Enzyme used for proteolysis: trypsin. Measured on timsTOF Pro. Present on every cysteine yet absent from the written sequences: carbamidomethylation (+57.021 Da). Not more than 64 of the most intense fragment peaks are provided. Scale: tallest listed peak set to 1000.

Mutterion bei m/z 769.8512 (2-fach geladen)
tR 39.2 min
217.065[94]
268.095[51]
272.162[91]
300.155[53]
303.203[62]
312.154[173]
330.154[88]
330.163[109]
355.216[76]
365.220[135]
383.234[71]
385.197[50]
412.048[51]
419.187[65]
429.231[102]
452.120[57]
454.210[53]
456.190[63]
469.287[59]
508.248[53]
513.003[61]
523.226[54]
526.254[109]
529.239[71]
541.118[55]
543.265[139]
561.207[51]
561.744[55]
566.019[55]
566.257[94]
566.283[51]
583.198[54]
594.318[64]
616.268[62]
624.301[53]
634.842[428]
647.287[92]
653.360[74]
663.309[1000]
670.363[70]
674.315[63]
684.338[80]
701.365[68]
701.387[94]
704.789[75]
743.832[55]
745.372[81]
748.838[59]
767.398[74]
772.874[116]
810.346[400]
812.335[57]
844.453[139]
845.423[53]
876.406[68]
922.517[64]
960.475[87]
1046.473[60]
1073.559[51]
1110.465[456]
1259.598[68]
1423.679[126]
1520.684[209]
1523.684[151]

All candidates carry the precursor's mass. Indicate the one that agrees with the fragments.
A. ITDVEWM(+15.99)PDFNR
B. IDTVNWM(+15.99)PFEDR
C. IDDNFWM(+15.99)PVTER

B, IDTVNWM(+15.99)PFEDR. Matched b and y fragment ions: 3 for A, 8 for B and 0 for C.

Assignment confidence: 99%
Fragment matches: 419.187: y3, 566.257: y4, 663.309: y5, 810.346: y6, 1110.465: y8, 330.163: b3, 429.231: b4, 876.406: b7, 1046.473: y8-CH4SO, 647.287: y10-NH3++, 704.789: y11-NH3++, 312.154: b3-H2O, 526.254: b5-NH3